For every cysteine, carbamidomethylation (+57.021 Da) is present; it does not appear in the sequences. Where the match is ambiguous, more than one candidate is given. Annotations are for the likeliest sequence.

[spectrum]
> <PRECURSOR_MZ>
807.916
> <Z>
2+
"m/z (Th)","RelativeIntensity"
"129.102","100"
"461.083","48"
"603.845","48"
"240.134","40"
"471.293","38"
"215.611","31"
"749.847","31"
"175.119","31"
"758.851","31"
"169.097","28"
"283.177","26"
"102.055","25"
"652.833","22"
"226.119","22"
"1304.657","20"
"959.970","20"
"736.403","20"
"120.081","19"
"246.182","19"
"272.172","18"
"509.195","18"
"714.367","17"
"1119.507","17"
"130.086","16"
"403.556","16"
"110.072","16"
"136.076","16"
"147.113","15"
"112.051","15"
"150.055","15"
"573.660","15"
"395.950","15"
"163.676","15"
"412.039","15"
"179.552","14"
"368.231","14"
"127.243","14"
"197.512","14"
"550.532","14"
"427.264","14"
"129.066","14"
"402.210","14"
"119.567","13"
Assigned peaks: -
Sequence: unidentified

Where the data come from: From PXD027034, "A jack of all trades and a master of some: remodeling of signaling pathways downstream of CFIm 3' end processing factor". Origin (species): Homo sapiens. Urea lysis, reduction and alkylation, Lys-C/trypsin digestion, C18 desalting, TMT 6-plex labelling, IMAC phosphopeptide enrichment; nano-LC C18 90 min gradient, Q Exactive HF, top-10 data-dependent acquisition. Experimental condition: material: cultured cells (cell line). Instrument: Q Exactive HF.